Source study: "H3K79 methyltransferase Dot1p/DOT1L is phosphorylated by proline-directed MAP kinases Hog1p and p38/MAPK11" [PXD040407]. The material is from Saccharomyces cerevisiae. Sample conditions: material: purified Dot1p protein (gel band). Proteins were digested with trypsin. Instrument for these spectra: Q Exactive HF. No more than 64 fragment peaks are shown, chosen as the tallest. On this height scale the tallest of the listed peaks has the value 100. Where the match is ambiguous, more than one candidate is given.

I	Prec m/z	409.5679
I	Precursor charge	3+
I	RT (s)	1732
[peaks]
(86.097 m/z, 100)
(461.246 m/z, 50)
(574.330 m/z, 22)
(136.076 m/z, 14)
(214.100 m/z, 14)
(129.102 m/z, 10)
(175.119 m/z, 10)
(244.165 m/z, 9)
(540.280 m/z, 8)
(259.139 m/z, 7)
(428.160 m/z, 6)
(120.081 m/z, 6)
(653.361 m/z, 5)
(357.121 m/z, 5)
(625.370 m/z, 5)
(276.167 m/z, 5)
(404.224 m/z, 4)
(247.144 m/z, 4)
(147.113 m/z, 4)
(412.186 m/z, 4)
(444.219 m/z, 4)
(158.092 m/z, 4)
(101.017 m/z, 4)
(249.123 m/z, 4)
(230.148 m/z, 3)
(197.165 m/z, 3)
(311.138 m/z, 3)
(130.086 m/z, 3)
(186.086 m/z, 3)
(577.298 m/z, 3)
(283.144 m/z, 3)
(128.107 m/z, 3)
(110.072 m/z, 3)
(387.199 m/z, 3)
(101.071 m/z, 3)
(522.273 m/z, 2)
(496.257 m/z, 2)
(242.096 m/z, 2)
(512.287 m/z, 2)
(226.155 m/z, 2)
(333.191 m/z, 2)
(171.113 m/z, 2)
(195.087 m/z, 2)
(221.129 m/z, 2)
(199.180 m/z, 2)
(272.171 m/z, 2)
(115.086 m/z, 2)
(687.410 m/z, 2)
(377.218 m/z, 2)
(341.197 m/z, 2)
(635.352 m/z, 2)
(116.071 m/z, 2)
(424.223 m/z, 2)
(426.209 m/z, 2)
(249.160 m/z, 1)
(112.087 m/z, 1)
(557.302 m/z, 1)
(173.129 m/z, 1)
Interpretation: KTFYIIGQTR [confident]
Chemical formula: C57H91N15O15
Calculated monoisotopic mass: 1225.6819 Da
Intensity explained: 75%
Cleavages seen: 8 of 9
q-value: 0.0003
Source protein: Myosin-3 (MYO3, P36006)
Observed mass: 1225.682 Da
Peak annotations: [(86.097, "imm(L/I)"), (101.071, "imm(Q)"), (112.087, "imm(R-NH3)"), (120.081, "imm(F)"), (136.076, "imm(Y)"), (158.092, "y1-NH3"), (171.113, "IG internal"), (175.119, "y1"), (186.086, "GQ internal"), (221.129, "TF-CO internal"), (230.148, "b2"), (249.123, "TF internal"), (259.139, "y2-NH3"), (276.167, "y2"), (283.144, "FY-CO internal"), (311.138, "FY internal"), (377.218, "b3"), (387.199, "y3-NH3"), (404.224, "y3"), (412.186, "TFY internal"), (424.223, "FYI internal"), (444.219, "y4-NH3"), (461.246, "y4"), (512.287, "a4"), (522.273, "b4-H2O"), (540.280, "b4"), (557.302, "y5-NH3"), (574.330, "y5"), (625.370, "a5"), (635.352, "b5-H2O"), (653.361, "b5"), (687.410, "y6")]